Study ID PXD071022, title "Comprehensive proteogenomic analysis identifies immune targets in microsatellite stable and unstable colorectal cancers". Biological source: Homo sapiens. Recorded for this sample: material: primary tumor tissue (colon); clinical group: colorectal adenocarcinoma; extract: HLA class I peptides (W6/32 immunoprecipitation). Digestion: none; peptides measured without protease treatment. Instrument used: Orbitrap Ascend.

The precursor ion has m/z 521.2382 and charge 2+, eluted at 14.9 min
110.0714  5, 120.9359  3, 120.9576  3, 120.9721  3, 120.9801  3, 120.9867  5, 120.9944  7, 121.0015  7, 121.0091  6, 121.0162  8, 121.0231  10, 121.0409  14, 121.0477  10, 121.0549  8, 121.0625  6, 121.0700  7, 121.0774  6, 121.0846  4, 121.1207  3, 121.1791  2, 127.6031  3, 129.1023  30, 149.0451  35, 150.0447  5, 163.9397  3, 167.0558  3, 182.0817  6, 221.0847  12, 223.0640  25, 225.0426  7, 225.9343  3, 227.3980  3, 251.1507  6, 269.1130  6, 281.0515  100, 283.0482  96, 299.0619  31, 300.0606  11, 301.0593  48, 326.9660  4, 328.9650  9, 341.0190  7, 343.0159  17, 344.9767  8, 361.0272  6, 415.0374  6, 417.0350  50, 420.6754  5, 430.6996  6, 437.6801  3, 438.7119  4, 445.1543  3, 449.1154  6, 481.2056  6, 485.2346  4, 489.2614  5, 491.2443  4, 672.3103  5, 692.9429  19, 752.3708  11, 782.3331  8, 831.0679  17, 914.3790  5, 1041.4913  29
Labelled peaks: 110.0714 -> immonium H, 182.0817 -> y1, 269.1130 -> y2, 430.6996 -> b8 2+, 672.3103 -> b6, 782.3331 -> y7
Proposed peptides:
1. KMSSTHTSY (90%)
Mods: none | Molecular formula: C43H68N12O16S | Calculated monoisotopic mass: 1040.4597 Da | Share of listed intensity explained: 4% | Source protein: Protein WWC3 (WWC3, Q9ULE0) | Protein positions: 254-262 | Protein's organism: Homo sapiens | Measured neutral mass: 1040.462 Da